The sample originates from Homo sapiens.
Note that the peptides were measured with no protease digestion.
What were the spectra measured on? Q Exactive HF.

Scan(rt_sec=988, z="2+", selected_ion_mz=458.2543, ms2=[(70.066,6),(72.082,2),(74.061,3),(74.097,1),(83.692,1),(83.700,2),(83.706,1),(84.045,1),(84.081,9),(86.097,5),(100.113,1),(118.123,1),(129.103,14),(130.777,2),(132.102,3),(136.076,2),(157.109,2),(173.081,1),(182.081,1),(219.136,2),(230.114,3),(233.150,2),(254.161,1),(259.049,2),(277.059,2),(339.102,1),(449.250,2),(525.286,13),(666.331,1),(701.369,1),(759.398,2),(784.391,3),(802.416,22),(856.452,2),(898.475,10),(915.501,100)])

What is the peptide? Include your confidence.
  RPRDASTL: 99%

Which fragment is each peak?
70.066 -> immonium P, 74.061 -> immonium T, 86.097 -> immonium L/I, 132.102 -> y1, 233.150 -> y2, 254.161 -> b2, 449.250 -> precursor-H2O^2+, 525.286 -> b4, 666.331 -> b6-NH3, 759.398 -> y7, 784.391 -> b7, 915.501 -> precursor

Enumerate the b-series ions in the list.
b2, b4 and b7.

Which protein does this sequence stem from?
Dual E2 ubiquitin-conjugating enzyme/E3 ubiquitin-protein ligase BIRC6 (BIRC6, Q9NR09), residues 3284 to 3291.

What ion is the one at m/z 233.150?
You are looking at y2 at m/z 233.150, which corresponds to the last 2 residues (TL), charge 1+.

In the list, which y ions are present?
y1, y2 and y7.